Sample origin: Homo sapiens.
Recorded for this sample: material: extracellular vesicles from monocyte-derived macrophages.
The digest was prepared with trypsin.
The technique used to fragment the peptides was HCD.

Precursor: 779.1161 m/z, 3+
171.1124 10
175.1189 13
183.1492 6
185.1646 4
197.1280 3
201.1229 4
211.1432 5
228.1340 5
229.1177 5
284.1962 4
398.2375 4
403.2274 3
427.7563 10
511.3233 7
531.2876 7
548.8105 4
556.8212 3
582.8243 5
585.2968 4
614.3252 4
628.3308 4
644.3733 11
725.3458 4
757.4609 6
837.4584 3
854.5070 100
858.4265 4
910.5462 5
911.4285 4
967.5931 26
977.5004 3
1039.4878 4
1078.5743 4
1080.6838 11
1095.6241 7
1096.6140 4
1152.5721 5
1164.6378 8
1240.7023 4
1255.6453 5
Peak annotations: 175.1189 y1 +R | 403.2274 y3 +ID | 531.2876 y4 +Q | 644.3733 y5 +L | 757.4609 y6 +L | 854.5070 y7 +P | 427.7563 y7++ | 967.5931 y8 +L | 1080.6838 y9 +I | 1240.7023 y10 +C(cam) | 171.1124 b2 +AV | 284.1962 b3 +L | 398.2375 b4 +N | 511.3233 b5 +L | 910.5462 b9 | 1095.6241 b11 +NA | 1255.6453 b12 +C(cam) | 628.3308 b12++ | 1078.5743 b11-NH3 | 837.4584 b16-H2O++ | 183.1492 LP-CO internal | 201.1229 ID-CO internal | 211.1432 LP internal | 228.1340 LN internal | 229.1177 ID internal
Proposed sequence: AVLNLKDGVNAC(cam)ILPLLQIDR
Estimated probability: 0.90
Mods: carbamidomethylation on C12
Source protein: Transient receptor potential cation channel subfamily V member 2 (TRPV2, Q9Y5S1)
Species: Homo sapiens
Stretches of unproven order: A1-V2, K6-V9, N10-A11, I19-D20